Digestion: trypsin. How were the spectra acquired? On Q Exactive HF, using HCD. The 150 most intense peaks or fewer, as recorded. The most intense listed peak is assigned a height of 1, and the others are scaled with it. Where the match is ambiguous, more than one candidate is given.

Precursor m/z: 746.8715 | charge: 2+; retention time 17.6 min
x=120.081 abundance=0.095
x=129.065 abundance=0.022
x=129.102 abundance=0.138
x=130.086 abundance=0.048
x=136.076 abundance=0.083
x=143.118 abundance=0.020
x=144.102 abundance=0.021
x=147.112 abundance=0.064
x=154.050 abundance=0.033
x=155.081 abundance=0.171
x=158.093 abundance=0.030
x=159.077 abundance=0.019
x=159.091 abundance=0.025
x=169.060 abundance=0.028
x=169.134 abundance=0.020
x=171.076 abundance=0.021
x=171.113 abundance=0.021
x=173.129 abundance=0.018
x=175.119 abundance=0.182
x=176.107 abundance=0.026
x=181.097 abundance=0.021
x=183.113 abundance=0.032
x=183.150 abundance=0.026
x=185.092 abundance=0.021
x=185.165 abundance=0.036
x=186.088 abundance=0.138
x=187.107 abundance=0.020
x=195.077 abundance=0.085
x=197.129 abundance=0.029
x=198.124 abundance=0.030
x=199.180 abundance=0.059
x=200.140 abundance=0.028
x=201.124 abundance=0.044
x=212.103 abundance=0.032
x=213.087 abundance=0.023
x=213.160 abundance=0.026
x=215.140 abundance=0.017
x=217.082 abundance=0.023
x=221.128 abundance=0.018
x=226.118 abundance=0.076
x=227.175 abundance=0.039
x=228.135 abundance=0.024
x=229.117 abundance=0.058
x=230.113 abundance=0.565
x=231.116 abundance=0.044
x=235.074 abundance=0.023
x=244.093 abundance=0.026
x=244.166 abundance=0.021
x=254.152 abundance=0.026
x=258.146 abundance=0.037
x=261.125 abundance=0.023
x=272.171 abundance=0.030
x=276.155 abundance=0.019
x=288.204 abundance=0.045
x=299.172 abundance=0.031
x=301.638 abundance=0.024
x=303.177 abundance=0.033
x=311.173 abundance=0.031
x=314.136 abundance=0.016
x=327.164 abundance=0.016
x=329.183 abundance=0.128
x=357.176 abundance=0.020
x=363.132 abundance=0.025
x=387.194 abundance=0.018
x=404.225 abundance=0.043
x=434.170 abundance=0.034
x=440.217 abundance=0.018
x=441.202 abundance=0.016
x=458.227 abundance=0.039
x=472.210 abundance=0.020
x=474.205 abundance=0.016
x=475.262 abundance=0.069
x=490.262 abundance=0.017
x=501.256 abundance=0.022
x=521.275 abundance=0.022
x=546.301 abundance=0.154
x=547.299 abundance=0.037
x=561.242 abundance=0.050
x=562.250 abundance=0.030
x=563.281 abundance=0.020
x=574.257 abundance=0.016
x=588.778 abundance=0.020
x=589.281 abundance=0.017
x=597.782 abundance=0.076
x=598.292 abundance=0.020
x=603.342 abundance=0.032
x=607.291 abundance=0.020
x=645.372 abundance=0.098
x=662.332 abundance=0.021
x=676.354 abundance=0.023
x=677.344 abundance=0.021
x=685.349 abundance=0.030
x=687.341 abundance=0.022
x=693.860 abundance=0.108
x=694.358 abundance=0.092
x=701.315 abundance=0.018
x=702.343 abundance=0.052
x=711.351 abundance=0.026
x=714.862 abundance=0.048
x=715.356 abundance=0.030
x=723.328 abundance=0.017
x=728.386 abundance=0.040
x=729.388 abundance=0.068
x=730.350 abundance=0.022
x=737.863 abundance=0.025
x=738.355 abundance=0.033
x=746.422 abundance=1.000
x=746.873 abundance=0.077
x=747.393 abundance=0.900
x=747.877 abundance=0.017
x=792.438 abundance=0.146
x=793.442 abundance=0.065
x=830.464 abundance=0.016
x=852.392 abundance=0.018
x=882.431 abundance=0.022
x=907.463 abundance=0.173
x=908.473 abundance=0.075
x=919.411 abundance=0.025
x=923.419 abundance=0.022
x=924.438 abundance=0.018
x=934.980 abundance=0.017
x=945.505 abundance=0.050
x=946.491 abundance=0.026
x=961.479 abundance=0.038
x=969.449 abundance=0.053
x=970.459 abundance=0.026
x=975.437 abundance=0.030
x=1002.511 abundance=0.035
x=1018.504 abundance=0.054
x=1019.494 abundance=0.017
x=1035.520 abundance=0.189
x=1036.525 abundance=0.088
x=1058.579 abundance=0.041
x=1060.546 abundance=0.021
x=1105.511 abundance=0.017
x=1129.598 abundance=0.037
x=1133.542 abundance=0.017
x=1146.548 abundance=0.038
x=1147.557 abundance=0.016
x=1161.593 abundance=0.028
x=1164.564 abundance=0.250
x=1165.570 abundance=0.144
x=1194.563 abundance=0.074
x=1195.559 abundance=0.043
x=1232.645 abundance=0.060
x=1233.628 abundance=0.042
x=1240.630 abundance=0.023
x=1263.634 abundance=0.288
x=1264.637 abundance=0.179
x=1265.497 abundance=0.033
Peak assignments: y1 = 175.119, y3 = 303.177, y4 = 404.225, y5 = 475.262, y6 = 546.301, y7 = 645.372, y8 = 792.438, y9 = 907.463, y10 = 1035.520, y11 = 1164.564, y12 = 1263.634, b2 = 230.113, b3 = 329.183, b4 = 458.227, b6 = 701.315, y1-NH3 = 158.093, y11-H2O = 1146.548, y13-H2O²⁺ = 687.341, b2-H2O = 212.103, b2-NH3 = 213.087, b3-H2O = 311.173, b4-H2O = 440.217, b4-NH3 = 441.202, prec-H2O²⁺ = 737.863, prec-NH3²⁺ = 738.355, prec²⁺ = 746.873, GA internal = 129.065, VA-CO internal = 143.118, TG internal = 159.077, VA internal = 171.113, QV-CO internal = 200.140, VE-CO internal = 201.124, QV internal = 228.135, VE internal = 229.117, QD internal = 244.093, QVE internal = 357.176, immonium F = 120.081, b2 isotope = 231.116, y8 isotope = 793.442, y9 isotope = 908.473, y10 isotope = 1036.525, y11-H2O isotope = 1147.557, y11 isotope = 1165.570, y12 isotope = 1264.637
Proposed peptide: TQVEQDFVAATGAR
Confidence: 99%
Modifications: none
Theoretical neutral mass: 1491.7318 Da
Explained intensity: 40%
Bond coverage: 11 of 13
Precursor neutral mass: 1491.728 Da
Order not fixed by the main ion series: T1-Q2, G12-A13